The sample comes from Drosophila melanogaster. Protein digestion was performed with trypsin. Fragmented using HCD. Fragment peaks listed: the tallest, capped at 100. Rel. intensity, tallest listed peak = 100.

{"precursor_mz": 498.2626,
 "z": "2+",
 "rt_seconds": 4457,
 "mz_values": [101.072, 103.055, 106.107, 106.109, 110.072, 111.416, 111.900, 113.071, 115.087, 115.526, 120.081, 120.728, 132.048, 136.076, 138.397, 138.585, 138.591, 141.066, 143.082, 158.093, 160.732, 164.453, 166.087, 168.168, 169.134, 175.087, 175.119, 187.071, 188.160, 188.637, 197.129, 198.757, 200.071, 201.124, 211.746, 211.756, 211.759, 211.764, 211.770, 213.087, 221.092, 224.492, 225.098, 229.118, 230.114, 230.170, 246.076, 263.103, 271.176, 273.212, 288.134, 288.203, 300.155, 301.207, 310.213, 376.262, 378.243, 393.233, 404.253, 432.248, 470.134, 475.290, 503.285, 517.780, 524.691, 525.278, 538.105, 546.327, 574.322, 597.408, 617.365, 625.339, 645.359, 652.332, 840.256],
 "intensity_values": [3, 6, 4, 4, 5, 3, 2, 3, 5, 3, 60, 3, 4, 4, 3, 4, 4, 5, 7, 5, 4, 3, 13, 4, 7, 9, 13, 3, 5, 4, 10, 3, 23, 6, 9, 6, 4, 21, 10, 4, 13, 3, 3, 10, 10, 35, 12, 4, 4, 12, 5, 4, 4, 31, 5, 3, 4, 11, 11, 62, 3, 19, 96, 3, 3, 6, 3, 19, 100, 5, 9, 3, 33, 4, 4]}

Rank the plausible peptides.
(tmt)-AMAAAANF
Estimated confidence: good
Other possibilities: none close

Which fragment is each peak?
* 115.087 = AA-CO internal
* 120.081 = F immonium
* 143.082 = AA internal
* 166.087 = y1
* 230.170 = cleaved tag
* 263.103 = y2-NH3
* 273.212 = a1
* 301.207 = b1
* 404.253 = a2
* 432.248 = b2
* 475.290 = a3
* 503.285 = b3
* 546.327 = a4
* 574.322 = b4
* 617.365 = a5
* 645.359 = b5

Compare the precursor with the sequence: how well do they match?
The calculated m/z comes out at 498.2627, for an error of -0.2 ppm.

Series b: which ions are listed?
b1, b2, b3, b4 and b5.